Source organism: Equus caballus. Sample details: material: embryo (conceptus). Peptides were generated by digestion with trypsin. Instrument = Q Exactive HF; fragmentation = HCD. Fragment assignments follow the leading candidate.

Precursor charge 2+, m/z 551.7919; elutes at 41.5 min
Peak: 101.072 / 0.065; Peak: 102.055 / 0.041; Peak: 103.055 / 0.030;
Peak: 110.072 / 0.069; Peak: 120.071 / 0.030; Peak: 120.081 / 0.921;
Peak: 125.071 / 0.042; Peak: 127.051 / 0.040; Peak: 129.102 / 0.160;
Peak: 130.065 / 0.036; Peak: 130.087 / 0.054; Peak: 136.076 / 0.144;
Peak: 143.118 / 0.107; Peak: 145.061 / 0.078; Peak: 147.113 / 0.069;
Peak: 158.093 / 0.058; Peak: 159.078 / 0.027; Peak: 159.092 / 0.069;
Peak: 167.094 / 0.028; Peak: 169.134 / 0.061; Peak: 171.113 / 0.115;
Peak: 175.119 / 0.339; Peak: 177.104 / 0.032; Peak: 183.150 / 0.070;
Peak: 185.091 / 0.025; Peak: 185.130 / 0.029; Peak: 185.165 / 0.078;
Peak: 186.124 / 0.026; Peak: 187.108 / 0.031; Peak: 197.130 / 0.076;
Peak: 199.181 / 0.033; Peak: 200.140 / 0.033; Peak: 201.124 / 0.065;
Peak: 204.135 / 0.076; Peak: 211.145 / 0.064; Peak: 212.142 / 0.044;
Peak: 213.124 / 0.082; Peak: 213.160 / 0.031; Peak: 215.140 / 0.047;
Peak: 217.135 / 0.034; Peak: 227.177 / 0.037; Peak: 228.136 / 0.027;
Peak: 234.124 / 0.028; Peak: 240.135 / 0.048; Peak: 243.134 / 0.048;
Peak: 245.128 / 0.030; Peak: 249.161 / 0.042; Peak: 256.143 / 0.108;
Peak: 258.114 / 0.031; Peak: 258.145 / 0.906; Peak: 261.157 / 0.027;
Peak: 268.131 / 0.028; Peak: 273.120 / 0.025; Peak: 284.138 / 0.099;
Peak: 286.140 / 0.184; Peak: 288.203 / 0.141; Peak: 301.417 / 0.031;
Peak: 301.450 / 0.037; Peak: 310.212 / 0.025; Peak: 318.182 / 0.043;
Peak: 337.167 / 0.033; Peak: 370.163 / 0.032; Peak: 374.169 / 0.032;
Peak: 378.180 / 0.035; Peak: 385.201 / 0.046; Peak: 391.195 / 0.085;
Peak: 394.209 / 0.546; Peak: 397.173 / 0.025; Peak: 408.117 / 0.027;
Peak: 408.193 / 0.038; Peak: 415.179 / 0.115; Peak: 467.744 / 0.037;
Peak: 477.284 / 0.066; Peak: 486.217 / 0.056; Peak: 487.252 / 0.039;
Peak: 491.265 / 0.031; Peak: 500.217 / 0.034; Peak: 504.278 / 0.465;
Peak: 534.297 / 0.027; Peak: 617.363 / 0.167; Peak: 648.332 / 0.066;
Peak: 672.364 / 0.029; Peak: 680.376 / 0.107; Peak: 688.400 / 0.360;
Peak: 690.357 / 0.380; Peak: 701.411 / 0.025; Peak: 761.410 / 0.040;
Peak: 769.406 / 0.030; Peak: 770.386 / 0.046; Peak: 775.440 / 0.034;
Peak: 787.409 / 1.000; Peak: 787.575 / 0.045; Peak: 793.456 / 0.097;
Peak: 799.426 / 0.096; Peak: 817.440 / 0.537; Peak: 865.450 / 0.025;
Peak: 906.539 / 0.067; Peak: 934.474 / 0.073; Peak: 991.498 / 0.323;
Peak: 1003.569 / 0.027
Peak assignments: 175.119: y1, 391.195: y3, 504.278: y4, 617.363: y5, 688.400: y6, 817.440: y7, 286.140: b2, 415.179: b3, 486.217: b4, 158.093: y1-17, 273.120: y2-17, 374.169: y3-17, 487.252: y4-17, 799.426: y7-18, 268.131: b2-18, 397.173: b3-18, 145.061: a1, 258.145: a2, 102.055: E immonium
Proposed sequence: D[+57.0215]LEALITDR
How sure: tentative, 40%
Alternatives: [+57.0215]-DLEALITDR (speculative, 30%)
The peaks do not settle the modification site.